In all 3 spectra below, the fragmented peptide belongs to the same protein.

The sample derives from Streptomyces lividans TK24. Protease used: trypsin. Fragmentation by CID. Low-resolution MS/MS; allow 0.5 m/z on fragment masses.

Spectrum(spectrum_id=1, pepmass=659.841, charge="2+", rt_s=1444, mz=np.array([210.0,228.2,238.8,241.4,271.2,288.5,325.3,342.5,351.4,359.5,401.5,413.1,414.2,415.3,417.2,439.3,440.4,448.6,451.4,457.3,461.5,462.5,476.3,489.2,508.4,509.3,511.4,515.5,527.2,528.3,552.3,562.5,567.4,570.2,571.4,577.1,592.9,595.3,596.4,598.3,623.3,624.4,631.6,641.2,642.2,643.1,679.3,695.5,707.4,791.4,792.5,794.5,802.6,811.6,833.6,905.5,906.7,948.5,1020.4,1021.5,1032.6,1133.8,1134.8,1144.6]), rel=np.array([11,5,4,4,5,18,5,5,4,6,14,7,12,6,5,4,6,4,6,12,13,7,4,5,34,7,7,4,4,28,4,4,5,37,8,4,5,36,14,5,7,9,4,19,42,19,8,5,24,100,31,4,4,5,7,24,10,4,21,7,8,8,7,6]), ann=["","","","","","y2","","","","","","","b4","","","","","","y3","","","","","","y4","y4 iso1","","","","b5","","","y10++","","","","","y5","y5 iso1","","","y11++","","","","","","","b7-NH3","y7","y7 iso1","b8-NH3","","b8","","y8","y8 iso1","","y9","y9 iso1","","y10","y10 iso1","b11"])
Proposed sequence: ANLDNPVSGYIR
Confidence in the match: 99%
Alternative assignments: none close

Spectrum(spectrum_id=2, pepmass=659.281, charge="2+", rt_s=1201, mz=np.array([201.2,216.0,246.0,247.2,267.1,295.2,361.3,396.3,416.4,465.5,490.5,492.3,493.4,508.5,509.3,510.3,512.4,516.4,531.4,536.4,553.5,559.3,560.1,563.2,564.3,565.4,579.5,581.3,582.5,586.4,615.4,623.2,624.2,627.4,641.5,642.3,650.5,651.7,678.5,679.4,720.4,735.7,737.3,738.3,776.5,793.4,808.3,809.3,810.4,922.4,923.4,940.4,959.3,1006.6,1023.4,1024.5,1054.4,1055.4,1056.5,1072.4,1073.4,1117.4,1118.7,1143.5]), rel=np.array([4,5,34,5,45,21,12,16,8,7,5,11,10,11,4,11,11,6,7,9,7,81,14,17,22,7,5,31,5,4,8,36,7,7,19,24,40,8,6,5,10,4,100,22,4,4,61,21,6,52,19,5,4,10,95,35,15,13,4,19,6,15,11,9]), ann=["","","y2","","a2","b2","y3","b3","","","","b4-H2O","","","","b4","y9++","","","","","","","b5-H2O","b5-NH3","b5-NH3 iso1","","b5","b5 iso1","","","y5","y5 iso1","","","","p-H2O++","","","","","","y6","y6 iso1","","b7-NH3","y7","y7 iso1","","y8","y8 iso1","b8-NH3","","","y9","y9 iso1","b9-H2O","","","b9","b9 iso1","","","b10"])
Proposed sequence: FFTNANDM[+15.9949]DAR
Confidence in the match: 99%
Alternative assignments: none close

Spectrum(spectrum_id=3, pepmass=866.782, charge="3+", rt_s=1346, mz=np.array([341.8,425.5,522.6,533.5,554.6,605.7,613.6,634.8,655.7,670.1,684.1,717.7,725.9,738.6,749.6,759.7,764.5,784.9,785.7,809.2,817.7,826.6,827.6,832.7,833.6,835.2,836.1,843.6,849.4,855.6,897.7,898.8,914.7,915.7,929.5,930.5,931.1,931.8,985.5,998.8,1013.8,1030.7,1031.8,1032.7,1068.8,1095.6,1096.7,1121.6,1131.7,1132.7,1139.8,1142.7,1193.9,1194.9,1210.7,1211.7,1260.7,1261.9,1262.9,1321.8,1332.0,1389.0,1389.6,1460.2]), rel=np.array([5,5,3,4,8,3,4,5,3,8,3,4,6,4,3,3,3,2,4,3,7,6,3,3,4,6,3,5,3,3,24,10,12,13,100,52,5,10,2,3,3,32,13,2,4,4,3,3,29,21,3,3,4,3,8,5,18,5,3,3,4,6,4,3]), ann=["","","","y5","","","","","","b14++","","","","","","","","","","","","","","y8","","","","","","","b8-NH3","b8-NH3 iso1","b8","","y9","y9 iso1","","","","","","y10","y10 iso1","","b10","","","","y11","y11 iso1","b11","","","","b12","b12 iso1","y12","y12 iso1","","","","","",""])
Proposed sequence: QLVTNKTEPGAAGAETTPDLATDVAK
Confidence in the match: 99%
Alternative assignments: none close

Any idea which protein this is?
Oligopeptide-binding lipoprotein (SLIV_11120, A0ABN4DRC7).

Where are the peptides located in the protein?
QLVTNKTEPGAAGAETTPDLATDVAK (98-123), FFTNANDMDAR (288-298), ANLDNPVSGYIR (327-338).

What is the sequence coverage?
Covered residues: 49/600 (8%).